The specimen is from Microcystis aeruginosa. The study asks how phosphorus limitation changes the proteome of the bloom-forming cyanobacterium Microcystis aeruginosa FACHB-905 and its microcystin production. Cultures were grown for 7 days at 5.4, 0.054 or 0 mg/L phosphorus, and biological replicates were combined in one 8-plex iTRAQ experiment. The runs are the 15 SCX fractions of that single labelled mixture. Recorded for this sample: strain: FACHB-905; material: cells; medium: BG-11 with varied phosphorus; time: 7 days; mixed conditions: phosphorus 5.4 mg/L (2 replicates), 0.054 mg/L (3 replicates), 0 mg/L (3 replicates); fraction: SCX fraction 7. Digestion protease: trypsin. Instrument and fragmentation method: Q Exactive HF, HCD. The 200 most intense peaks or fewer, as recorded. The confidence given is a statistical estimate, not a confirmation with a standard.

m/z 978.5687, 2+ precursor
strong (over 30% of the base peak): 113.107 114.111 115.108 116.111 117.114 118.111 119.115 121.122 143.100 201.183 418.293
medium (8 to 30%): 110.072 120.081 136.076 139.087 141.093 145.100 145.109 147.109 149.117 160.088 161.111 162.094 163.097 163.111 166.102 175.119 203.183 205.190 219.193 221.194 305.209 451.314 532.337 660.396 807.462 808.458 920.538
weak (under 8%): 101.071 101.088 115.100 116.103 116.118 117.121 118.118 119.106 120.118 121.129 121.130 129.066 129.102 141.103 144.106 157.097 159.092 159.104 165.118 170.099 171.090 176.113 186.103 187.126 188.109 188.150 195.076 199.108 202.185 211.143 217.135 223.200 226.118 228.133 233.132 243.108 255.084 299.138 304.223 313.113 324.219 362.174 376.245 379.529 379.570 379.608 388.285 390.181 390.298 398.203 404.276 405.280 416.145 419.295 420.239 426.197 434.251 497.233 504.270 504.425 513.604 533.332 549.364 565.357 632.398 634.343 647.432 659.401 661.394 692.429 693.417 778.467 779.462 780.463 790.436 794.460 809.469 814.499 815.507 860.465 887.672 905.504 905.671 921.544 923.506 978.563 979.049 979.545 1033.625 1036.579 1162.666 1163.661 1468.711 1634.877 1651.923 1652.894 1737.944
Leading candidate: (+304.21)-INQFILETQNK(+304.21)
Confidence: 99%
PTMs: an iTRAQ 8-plex tag on the N-terminus and an iTRAQ 8-plex tag on K11
Calculated monoisotopic mass: 1955.1301 Da
Explained intensity: 60%
Bonds covered: 10 of 10
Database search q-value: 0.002
Protein: Uncharacterized protein (MAE_03400, B0JMZ8)
Protein positions: 12-22
Measured neutral mass: 1955.123 Da
Order not fixed by the main ion series: none
Identified fragments:
116.111: reporter
115.108: reporter
117.114: reporter
118.111: reporter
121.122: reporter
119.115: reporter
114.111: reporter
113.107: reporter
418.293: b1
451.314: y1
305.209: intact tag
807.462: b4
660.396: b3
532.337: b2
920.538: b5
390.298: a1
779.462: a4
565.357: y2
101.071: Imm-Q
978.563: precursor 2+
1036.579: y6
921.544: b5 M+1
794.460: y4
1033.625: b6
419.295: b1 M+1
1162.666: b7
118.118: reporter
780.463: a4 M+1
923.506: y5
120.118: reporter
661.394: b3 M+1
693.417: y3
116.103: reporter
632.398: a3
1163.661: b7 M+1
119.106: reporter
116.118: reporter
905.504: y5-H2O
790.436: b4-NH3
117.121: reporter